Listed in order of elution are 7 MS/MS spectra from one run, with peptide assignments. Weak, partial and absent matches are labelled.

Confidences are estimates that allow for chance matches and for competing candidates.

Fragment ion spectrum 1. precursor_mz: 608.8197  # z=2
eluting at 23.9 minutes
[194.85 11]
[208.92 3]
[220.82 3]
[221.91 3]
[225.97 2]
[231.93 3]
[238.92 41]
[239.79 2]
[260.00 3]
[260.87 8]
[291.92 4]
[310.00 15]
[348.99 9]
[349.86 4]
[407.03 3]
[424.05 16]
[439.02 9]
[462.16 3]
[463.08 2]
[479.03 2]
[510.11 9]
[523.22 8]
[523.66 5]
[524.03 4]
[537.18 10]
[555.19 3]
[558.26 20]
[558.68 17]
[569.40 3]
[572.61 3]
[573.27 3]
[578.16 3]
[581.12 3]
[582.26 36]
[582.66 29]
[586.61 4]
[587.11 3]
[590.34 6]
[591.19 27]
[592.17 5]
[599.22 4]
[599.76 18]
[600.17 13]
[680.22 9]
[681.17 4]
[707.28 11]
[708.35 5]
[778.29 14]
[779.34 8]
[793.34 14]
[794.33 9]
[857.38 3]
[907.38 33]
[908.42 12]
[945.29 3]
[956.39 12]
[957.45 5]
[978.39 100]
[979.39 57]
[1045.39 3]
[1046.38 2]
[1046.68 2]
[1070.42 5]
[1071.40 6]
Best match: THAEAVALYNK
Probability: 0.99
Molecular formula: C54H85N15O17; Calculated mass: 1215.6248 Da; Matched intensity: 67%; Backbone bonds with an ion: 9 of 10
Marked peaks: b2 (238.92); b3-H2O (291.92); b3 (310.00); y3-NH3 (407.03); y3 (424.05); b4 (439.02); b5 (510.11); y4 (537.18); y10²⁺ (558.26); b6-H2O or y5-NH3 (591.19); prec-H2O²⁺ (599.76); b7 (680.22); b7+i (681.17); y6 (707.28); y6+i (708.35); y7 (778.29); y7+i (779.34); b8 (793.34); b8+i (794.33); y8 (907.38); y8+i (908.42); b9 (956.39); b9+i (957.45); y9 (978.39); y9+i (979.39); b10 (1070.42)

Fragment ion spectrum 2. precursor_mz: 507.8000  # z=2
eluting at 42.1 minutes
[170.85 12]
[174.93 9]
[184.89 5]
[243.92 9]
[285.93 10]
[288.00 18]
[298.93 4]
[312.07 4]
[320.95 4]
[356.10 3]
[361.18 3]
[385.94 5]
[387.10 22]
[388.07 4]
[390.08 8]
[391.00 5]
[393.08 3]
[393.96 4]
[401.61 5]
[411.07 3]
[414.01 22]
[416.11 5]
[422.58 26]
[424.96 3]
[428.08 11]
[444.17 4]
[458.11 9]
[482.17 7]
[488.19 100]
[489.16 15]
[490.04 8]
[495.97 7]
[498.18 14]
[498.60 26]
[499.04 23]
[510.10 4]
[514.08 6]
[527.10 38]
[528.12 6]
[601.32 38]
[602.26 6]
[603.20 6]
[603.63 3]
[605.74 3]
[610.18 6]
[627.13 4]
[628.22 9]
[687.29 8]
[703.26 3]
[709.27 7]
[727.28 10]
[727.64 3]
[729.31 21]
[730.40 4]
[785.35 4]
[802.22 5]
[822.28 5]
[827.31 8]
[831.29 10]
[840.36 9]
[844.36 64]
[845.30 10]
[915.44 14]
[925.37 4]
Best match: VADQITVLR
Probability: 0.99
Molecular formula: C44H79N13O14; Calculated mass: 1013.5869 Da; Matched intensity: 72%; Backbone bonds with an ion: 8 of 8
Marked peaks: b2 (170.85); y1 (174.93); b3 (285.93); y2 (288.00); y3 (387.10); y3+i (388.07); b4 (414.01); y7²⁺ (422.58); y8²⁺ (458.11); y4 (488.19); y4+i (489.16); prec-H2O²⁺ (498.60); b5-NH3 (510.10); b5 (527.10); b5+i (528.12); y5 (601.32); y5+i (602.26); b6-H2O (610.18); b6 (628.22); b7-H2O (709.27); b7 (727.28); y6 (729.31); y6+i (730.40); b8-H2O (822.28); y7-NH3 (827.31); b8 (840.36); y7 (844.36); y7+i (845.30); y8 (915.44)

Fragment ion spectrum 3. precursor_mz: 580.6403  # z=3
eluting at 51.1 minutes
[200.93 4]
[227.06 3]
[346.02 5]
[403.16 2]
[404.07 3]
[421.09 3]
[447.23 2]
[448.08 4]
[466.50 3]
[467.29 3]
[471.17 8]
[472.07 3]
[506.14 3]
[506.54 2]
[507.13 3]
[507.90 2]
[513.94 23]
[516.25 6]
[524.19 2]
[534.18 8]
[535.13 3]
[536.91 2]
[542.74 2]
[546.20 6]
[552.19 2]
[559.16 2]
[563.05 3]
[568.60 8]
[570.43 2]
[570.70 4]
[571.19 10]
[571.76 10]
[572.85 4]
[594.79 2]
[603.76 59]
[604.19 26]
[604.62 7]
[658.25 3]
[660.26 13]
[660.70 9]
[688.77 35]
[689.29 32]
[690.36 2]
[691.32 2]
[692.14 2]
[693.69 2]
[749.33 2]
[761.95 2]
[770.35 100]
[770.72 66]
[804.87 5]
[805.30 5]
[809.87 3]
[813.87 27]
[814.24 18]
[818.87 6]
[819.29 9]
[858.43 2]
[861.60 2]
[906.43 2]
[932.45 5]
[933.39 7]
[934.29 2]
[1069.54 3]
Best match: LSYGLPTIHATDQPAR
Probability: 0.90
Molecular formula: C77H122N22O24; Calculated mass: 1738.9002 Da; Matched intensity: 47%; Backbone bonds with an ion: 6 of 15
Marked peaks: b4 (421.09); y4 (471.17); y4+i (472.07); y14³⁺ (513.94); b5-H2O (516.25); b5 (534.18); b5+i (535.13); y11²⁺ (603.76); y12²⁺ (660.26); y13²⁺ (688.77); y14²⁺ (770.35); y15²⁺ (813.87)

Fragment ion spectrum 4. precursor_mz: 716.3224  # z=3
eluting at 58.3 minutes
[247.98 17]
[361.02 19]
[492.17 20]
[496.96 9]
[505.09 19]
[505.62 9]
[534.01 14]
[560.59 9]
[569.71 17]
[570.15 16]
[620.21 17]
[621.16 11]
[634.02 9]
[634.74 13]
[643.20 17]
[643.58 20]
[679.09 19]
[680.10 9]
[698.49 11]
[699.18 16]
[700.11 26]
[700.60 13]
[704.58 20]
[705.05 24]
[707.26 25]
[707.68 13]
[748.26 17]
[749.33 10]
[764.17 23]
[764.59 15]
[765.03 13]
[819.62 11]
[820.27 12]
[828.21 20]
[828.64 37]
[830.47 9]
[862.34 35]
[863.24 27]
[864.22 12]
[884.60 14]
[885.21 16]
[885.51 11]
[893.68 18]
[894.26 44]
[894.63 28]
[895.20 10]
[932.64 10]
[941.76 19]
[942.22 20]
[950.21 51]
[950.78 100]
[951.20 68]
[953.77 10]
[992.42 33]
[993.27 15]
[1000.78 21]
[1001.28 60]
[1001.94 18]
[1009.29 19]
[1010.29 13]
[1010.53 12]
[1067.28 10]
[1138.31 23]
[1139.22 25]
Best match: REFDMSEGDAFNQQMITK
Probability: 0.99
Molecular formula: C90H139N25O32S2; Calculated mass: 2145.9459 Da; Matched intensity: 43%; Backbone bonds with an ion: 10 of 17
Marked peaks: y2 (247.98); y3 (361.02); y4 (492.17); b9²⁺ (534.01); b10²⁺ (569.71); y5 (620.21); b11²⁺ (643.20); b5 (679.09); b5+i (680.10); b12²⁺ (700.11); y6 (748.26); y6+i (749.33); b13²⁺ (764.17); b14²⁺ (828.64); y7 (862.34); b15²⁺ (894.26); b16²⁺ (950.78); b17²⁺ (1001.28); y8 (1009.29); y8+i (1010.29); b9 (1067.28); b10 (1138.31)

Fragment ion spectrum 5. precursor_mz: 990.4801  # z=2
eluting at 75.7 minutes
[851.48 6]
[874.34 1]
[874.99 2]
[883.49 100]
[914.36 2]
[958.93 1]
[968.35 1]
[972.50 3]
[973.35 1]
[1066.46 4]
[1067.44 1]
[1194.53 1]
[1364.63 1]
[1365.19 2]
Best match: ITPPTM[Oxidation]EQPQYNIFER
Probability: 0.60
Marked peaks: y14²⁺ (883.49); b8 (914.36); y8 (1066.46); y8+i (1067.44)

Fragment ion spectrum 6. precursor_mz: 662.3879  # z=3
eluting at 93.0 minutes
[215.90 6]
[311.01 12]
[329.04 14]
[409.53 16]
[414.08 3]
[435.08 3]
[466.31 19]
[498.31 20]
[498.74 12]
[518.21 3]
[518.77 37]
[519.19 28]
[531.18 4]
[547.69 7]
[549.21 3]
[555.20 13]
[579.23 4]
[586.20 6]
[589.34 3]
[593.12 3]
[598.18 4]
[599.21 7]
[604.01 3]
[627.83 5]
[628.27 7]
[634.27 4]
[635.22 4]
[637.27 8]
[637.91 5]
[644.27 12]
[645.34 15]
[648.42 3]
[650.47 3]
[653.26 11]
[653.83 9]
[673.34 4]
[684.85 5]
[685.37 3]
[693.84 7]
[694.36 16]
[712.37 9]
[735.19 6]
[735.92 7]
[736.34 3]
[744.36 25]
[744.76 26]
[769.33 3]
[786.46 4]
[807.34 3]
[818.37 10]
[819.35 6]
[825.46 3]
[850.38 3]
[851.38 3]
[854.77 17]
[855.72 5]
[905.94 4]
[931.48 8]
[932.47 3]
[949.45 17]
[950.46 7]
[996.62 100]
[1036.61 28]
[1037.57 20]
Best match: HADVGVAVSIPGGLITPIIR
Probability: 0.90
Molecular formula: C90H153N25O25; Calculated mass: 1984.1469 Da; Matched intensity: 34%; Backbone bonds with an ion: 6 of 19
Marked peaks: b10-H2O²⁺ (466.31); y4 (498.31); y10²⁺ (518.77); b6 (579.23); b14²⁺ (637.27); b15²⁺ (693.84); y6 (712.37); b16²⁺ (744.36); b9-H2O (818.37); b9-H2O+i (819.35); y7 (825.46); b10-H2O (931.48); b10-H2O+i (932.47); b10 (949.45); b10+i (950.46); y10 (1036.61); y10+i (1037.57)

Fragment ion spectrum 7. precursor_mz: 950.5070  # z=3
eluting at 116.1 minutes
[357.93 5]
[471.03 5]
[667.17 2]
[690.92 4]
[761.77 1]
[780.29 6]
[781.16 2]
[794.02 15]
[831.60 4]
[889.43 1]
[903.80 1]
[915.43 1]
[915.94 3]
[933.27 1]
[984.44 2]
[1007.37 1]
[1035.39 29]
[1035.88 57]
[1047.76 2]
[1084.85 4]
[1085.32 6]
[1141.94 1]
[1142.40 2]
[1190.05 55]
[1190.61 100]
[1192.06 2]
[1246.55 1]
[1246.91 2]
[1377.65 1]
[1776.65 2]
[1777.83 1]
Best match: DEIIPIVPPVPNTSLTDYFALIEHR
Probability: 0.90
Molecular formula: C132H205N31O39; Calculated mass: 2848.5011 Da; Matched intensity: 63%; Backbone bonds with an ion: 6 of 24
Marked peaks: b3 (357.93); b4 (471.03); y5 (667.17); b7 (780.29); b7+i (781.16); y21³⁺ (794.02); y18²⁺ (1035.88); y19²⁺ (1085.32); y21²⁺ (1190.61); y15 (1776.65); y15+i (1777.83)

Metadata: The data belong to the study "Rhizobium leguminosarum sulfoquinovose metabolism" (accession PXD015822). Species sampled: Rhizobium cf. leguminosarum. Sample details: material: whole cell lysate; treatment: sulfoquinovose. Protease used: trypsin. For these measurements the instrument was LTQ Orbitrap Elite and fragmentation was done by CID. Fragments were measured at unit resolution, so match them within 0.5 m/z.